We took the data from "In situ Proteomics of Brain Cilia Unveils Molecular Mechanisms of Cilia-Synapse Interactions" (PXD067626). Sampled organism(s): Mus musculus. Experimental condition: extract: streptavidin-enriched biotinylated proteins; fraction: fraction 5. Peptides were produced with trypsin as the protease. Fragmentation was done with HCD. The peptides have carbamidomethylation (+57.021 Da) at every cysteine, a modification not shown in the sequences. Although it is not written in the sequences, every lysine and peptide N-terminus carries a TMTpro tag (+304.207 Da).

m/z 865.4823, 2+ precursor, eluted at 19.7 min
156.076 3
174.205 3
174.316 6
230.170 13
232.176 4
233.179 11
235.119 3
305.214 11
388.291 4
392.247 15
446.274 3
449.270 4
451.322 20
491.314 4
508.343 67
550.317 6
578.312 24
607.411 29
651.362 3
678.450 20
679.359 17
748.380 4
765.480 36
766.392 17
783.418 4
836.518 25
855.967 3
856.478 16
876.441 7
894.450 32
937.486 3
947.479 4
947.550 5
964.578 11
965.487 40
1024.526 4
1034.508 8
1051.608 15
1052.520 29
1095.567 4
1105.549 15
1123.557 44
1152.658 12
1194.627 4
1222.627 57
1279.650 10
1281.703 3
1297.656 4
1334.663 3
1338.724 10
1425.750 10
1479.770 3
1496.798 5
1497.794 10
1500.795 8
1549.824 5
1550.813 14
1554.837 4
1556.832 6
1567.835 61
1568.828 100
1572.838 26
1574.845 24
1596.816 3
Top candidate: SGETSQASAVGK
Estimated probability: 99%
PTMs: only the fixed ones
Monoisotopic mass: 1728.9503 Da
Precursor mass error: -0.2 ppm
Bond coverage: 11 of 11
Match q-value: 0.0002
Organism: Mus musculus
Precursor neutral mass: 1728.950 Da
Residues whose order the peaks leave open: none
Ions assigned:
156.076 3 ?
174.205 3 ?
174.316 6 ?
230.170 13 ?
232.176 4 ?
233.179 11 ?
235.119 3 ?
305.214 11 cleaved tag
388.291 4 ?
392.247 15 b1
446.274 3 ?
449.270 4 b2
451.322 20 y1
491.314 4 y2-NH3
508.343 67 y2
550.317 6 a3
578.312 24 b3
607.411 29 y3
651.362 3 a4
678.450 20 y4
679.359 17 b4
748.380 4 b5-H2O
765.480 36 y5
766.392 17 b5
783.418 4 ?
836.518 25 y6
855.967 3 ?
856.478 16 precursor-H2O 2+
876.441 7 b6-H2O
894.450 32 b6
937.486 3 ?
947.479 4 b7-H2O
947.550 5 y7-NH3
964.578 11 y7
965.487 40 b7
1024.526 4 a8
1034.508 8 b8-H2O
1051.608 15 y8
1052.520 29 b8
1095.567 4 a9
1105.549 15 b9-H2O
1123.557 44 b9
1152.658 12 y9
1194.627 4 a10
1222.627 57 b10
1279.650 10 b11
1281.703 3 y10
1297.656 4 ?
1334.663 3 ?
1338.724 10 y11
1425.750 10 ?
1479.770 3 ?
1496.798 5 ?
1497.794 10 ?
1500.795 8 ?
1549.824 5 ?
1550.813 14 ?
1554.837 4 ?
1556.832 6 ?
1567.835 61 ?
1568.828 100 ?
1572.838 26 ?
1574.845 24 ?
1596.816 3 ?